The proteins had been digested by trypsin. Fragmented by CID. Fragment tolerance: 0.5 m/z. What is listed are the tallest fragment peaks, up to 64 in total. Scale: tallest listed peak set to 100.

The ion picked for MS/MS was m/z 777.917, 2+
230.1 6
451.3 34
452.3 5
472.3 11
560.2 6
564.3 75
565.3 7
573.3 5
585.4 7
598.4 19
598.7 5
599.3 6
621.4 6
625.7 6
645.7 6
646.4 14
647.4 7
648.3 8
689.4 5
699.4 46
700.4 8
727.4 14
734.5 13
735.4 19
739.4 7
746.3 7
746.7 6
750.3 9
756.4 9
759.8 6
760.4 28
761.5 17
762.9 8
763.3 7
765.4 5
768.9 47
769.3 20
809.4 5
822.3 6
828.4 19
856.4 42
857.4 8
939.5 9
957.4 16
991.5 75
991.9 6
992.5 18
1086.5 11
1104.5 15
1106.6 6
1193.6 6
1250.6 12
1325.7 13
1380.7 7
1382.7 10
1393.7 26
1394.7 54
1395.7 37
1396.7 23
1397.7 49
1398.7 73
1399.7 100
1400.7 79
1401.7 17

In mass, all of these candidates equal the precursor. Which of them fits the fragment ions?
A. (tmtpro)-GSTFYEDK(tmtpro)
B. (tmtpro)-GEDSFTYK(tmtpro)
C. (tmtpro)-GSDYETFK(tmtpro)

C
Matches among the b and y ions: 4 for A, 3 for B and 12 for C.

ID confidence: 99%
Annotated peaks: 451.3 y1; 598.4 y2; 699.4 y3; 828.4 y4; 991.5 y5; 1106.6 y6; 1193.6 y7; 564.3 b3; 727.4 b4; 856.4 b5; 957.4 b6; 1104.5 b7; 939.5 b6-H2O; 1086.5 b7-H2O; 768.9 p-H2O++; 452.3 y1 iso1; 565.3 b3 iso1; 700.4 y3 iso1; 857.4 b5 iso1